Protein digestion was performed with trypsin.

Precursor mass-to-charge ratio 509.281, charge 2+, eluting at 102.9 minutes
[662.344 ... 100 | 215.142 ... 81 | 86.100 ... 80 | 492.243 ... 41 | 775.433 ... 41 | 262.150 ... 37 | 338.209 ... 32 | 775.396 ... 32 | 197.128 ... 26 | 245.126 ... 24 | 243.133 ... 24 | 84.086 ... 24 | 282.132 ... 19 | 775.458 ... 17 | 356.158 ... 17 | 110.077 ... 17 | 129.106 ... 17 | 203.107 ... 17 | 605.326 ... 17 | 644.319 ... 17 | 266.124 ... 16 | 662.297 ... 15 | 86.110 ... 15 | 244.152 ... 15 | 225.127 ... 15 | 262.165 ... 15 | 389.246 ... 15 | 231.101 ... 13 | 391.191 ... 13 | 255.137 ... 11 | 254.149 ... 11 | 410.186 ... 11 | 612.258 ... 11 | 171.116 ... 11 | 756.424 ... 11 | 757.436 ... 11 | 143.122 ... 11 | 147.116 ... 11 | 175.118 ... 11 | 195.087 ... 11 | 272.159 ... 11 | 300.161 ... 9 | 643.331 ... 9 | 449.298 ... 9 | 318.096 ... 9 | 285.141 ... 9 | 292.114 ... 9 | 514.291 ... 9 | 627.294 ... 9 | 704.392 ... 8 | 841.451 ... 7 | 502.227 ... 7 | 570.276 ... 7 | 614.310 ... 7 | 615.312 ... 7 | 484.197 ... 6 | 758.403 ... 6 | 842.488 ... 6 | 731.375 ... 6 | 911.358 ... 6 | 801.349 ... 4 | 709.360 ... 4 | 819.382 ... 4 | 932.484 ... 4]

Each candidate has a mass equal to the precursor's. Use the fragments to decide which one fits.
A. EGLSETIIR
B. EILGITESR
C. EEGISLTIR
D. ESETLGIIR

Answer: B

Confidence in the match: 0.99
Annotated peaks: {"y1": 175.118, "y2": 262.150, "y3": 391.191, "y4": 492.243, "y5": 605.326, "y6": 662.344, "y7": 775.433, "b2": 243.133, "y2-NH3": 245.126, "y7-NH3": 758.403, "b3-H2O": 338.209, "int. GIT-H2O": 254.149, "int. GIT": 272.159}